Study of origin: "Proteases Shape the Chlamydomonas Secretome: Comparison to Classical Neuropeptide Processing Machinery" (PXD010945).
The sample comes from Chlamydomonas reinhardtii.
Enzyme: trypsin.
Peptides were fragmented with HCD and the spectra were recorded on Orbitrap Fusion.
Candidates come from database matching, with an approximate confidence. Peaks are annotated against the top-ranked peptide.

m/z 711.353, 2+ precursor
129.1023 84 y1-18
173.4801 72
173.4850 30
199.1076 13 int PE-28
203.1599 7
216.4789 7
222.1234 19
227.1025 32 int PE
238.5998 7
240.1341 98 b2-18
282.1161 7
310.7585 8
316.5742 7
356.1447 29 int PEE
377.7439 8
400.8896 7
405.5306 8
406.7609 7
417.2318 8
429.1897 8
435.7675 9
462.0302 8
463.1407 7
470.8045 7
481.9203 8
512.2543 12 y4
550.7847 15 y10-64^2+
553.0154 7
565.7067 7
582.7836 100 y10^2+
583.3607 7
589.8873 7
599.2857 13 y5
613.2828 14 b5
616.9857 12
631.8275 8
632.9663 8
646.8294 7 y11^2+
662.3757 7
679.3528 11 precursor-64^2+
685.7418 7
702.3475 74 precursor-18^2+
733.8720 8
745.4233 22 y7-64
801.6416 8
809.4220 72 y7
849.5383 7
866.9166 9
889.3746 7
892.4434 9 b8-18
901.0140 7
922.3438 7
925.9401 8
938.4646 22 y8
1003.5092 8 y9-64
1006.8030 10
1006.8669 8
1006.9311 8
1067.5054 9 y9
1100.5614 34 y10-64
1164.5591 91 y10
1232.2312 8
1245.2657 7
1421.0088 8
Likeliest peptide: EKPEEPLSFM(+15.99)AK (prob. 99%)
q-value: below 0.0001
Protein: phosphopyruvate hydratase (CHLRE_12g513200v5, A8JH98)
Protein positions: 26-37
Taxon: Chlamydomonas reinhardtii
Measured neutral mass: 1420.691 Da
Residues the ladder does not order: P6-L7, F9-K12